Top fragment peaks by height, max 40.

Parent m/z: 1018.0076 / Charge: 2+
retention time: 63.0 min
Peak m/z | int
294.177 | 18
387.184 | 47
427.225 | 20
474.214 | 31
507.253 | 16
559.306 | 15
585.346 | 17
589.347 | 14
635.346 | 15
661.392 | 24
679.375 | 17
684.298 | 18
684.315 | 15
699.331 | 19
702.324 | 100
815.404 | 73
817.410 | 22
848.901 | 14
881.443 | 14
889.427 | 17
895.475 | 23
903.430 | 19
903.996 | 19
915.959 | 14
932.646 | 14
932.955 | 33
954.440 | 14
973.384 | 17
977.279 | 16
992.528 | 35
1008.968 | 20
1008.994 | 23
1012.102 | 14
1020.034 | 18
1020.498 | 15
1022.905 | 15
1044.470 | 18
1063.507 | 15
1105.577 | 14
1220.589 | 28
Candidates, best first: {"AVSESLDIDNPSFASIIEK": 0.90}
Bond coverage: 9 of 18
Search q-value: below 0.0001
Measured neutral mass: 2034.001 Da
Assignments: 387.18 [b4]; 474.21 [b5]; 589.35 [y5]; 684.32 [b7-H2O]; 702.32 [b7]; 815.40 [b8]; 889.43 [y16^2+]; 932.96 [y17^2+]; 1008.99 [parent-H2O^2+]; 1044.47 [b10]; 1105.58 [y10]; 1220.59 [y11]

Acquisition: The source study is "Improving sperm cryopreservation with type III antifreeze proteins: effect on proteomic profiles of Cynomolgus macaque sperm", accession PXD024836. Digestion of the proteins employed trypsin. Instrument: timsTOF Pro.